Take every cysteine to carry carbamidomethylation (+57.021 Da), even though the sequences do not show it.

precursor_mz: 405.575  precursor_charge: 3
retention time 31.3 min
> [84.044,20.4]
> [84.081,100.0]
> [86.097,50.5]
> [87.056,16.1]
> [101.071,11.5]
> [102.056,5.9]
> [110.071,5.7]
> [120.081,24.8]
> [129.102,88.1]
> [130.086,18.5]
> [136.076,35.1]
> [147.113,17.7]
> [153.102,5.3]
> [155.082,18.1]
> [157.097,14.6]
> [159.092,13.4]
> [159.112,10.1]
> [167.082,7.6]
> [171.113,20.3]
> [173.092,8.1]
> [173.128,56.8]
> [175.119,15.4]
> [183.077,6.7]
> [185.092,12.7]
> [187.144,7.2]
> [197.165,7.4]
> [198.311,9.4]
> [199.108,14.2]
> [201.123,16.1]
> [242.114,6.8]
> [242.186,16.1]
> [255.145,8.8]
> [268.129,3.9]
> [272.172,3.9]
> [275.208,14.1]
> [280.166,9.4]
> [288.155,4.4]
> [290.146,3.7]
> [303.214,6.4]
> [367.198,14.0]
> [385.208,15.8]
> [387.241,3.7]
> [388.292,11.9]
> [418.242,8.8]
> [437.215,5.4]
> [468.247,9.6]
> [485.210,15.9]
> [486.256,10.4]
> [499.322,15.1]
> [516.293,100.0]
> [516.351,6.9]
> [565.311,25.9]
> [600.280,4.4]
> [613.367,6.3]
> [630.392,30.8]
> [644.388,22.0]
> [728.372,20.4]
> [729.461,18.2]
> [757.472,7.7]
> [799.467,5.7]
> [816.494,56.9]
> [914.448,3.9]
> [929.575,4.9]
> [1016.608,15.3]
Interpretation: TPSLSVNQLKK
Posterior probability: 99%
PTMs: none
Formula: C53H95N15O17
Cleavages seen: 9 of 10
Species: Schistosoma mansoni
Neutral mass: 1213.703 Da
Order taken from the database: T1-P2
Labelled peaks:
Imm-Q-NH3: 84.04
Imm-K-NH3: 84.08
Imm-L/I: 86.10
Imm-N: 87.06
Imm-Q: 101.07
y1-H2O: 129.10
y1-NH3: 130.09
y1: 147.11
a2: 171.11
b2: 199.11
b3-H2O: 268.13
y2: 275.21
internal-SLS: 288.16
internal-PSLS: 385.21
y3: 388.29
b5-H2O: 468.25
b5: 486.26
y4-NH3: 499.32
y4: 516.35
y5-NH3: 613.37
y5: 630.39
y6: 729.46
y7-NH3: 799.47
y7: 816.49
y8: 929.58
y9: 1016.61

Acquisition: Taxonomy: Schistosoma mansoni. Conditions of this sample: material: esophageal fragment; time: adult, 45 days after mouse infection. The protein sample was treated with trypsin for digestion.